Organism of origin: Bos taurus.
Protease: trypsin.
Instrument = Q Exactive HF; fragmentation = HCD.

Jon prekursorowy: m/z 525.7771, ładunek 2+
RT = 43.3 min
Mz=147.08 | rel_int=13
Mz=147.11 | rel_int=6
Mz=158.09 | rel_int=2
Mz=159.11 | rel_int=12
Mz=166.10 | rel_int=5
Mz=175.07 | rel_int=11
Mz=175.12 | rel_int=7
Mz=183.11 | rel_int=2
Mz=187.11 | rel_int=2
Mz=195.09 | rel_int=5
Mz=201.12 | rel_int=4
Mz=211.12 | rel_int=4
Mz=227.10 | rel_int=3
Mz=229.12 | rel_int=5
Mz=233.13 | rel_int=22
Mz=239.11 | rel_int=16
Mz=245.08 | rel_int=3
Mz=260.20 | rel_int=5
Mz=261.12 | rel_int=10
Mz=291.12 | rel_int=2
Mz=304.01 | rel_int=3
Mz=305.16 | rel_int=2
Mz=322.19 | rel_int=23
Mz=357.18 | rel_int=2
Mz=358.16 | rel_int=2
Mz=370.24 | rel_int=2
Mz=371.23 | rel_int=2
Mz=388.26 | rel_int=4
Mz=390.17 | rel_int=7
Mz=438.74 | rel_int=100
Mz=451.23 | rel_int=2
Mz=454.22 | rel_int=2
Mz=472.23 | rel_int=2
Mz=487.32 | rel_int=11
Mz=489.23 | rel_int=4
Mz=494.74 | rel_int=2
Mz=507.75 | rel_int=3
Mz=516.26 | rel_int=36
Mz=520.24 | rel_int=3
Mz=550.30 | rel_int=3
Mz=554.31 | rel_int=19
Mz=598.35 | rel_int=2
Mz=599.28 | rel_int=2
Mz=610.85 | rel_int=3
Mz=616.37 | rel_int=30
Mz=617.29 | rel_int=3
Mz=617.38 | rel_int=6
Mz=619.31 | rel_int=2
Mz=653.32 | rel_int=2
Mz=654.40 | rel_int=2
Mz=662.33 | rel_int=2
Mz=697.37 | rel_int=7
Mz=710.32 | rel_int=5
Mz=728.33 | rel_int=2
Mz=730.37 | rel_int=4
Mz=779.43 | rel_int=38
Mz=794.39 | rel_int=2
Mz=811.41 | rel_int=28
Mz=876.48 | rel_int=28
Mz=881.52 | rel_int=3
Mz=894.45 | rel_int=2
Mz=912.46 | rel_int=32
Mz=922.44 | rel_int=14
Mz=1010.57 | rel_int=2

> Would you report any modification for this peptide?
Nope.

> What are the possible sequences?
SSPYEVQLK
Match confidence: very strong

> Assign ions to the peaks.
- a2, 147.08
- y1, 147.11
- b2, 175.07
- internal EV-CO, 201.12
- internal EV, 229.12
- internal PY-CO, 233.13
- y2, 260.20
- internal PY, 261.12
- internal EVQ, 357.18
- y3-H2O, 370.24
- y3-NH3, 371.23
- y3, 388.26
- internal PYE, 390.17
- y7++, 438.74
- y4, 487.32
- internal PYEV, 489.23
- internal YEVQ, 520.24
- y5-H2O, 598.35
- y5, 616.37
- internal PYEVQL, 730.37
- y6, 779.43
- y7, 876.48
Further peaks fit a co-eluting peptide: HTNFVEFR, 2+, precursor 525.26. Ions: y1 175.12, b2 239.11, y2 322.19, y3 451.23, y4 550.30, y5 697.37, b6 728.33, y6 811.41, y7 912.46